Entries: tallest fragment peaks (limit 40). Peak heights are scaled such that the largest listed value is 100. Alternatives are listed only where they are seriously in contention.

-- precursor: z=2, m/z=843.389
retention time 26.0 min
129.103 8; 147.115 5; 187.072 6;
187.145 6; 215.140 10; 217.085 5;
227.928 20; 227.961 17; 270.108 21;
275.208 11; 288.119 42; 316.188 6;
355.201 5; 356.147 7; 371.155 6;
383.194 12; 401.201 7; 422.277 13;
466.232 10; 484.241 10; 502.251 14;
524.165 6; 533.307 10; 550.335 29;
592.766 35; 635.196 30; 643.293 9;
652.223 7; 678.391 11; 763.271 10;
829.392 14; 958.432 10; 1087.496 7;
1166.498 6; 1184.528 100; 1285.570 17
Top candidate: ADTLTPEEC(triox)QQFKK (confidence 90%)
PTMs: trioxidation on C9
Calculated mass: 1684.7614 Da
Intensity explained: 82%
Backbone bonds with an ion: 11 of 13
Measured neutral mass: 1684.763 Da
Ion assignments:
129.103  y1-H2O
147.115  y1
187.072  b2
187.145  int(TL-CO)
215.140  int(TL)
270.108  b3-H2O
275.208  y2
288.119  b3
316.188  int(TLT)
356.147  int(PEE)
383.194  b4-H2O
401.201  b4
422.277  y3
484.241  b5-H2O
502.251  b5
533.307  y4-NH3
550.335  y4
592.766  y9^2
635.196  int(PEEC(triox)Q)
643.293  y10^2
678.391  y5
829.392  y6
958.432  y7
1184.528  y9
1285.570  y10

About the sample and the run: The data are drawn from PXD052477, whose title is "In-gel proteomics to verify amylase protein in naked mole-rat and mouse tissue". The study covers Mus musculus and Heterocephalus glaber. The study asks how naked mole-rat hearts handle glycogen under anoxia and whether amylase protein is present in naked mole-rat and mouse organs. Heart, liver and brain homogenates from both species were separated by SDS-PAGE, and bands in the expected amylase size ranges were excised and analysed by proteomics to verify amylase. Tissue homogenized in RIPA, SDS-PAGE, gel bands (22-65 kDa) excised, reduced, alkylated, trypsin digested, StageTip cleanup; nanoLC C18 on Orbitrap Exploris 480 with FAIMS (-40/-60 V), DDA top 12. Enzymatic digestion was performed using trypsin. Acquisition: HCD on Orbitrap Exploris 480.